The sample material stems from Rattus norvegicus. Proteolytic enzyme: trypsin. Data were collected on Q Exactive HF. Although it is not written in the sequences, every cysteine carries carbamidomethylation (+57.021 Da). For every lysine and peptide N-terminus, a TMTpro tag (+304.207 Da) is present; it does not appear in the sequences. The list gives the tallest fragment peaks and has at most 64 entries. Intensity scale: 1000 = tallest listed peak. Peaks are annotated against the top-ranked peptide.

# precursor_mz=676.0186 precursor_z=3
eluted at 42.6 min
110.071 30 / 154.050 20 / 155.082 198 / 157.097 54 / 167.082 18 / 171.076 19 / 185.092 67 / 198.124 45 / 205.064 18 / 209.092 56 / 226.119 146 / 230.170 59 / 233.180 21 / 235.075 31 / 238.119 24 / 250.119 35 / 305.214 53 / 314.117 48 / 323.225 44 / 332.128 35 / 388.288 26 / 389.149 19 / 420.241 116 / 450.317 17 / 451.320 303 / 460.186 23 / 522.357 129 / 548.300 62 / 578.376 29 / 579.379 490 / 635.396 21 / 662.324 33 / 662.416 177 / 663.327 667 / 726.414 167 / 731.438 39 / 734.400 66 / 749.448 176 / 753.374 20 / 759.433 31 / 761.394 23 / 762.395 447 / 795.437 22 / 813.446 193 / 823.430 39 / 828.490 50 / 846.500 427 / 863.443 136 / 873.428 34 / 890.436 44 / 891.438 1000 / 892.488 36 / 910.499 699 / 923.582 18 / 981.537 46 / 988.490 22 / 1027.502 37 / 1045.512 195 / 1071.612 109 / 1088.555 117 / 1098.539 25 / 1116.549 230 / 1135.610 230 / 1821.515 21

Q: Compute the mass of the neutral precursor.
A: 2025.034 Da, calculated as (m/z − 1.00728) × 3.

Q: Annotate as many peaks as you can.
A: 451.320 y1 +K, 522.357 y2 +A, 579.379 y3 +G, 726.414 y4 +M(ox), 813.446 y5 +S, 910.499 y6 +P, 981.537 y7 +A, 1135.610 y9 +PG, 420.241 b1 +D, 548.300 b2 +Q, 663.327 b3 +D, 762.395 b4 +V, 891.438 b5 +E, 988.490 b6 +P, 1045.512 b7 +G, 1116.549 b8 +A, 662.416 y4-64, 749.448 y5-64, 795.437 y5-18, 846.500 y6-64, 892.488 y6-18, 1071.612 y9-64, 873.428 b5-18, 1027.502 b7-18, 1098.539 b8-18, 734.400 a4, 863.443 a5, 1088.555 a8, 155.082 internal-PG, 157.097 internal-PS-28, 167.082 internal-PS-18, 185.092 internal-PS, 205.064 internal-M(ox)G, 226.119 internal-PGA, 235.075 internal-SM(ox), 314.117 internal-PSM(ox)-18, 332.128 internal-PSM(ox), 389.149 internal-PSM(ox)G, 460.186 internal-PSM(ox)GA, 305.214 cleaved tag

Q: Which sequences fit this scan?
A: DQDVEPGAPSM(ox)GAK
How sure: 0.99

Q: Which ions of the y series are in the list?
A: y1, y2, y3, y4, y5, y6, y7 and y9.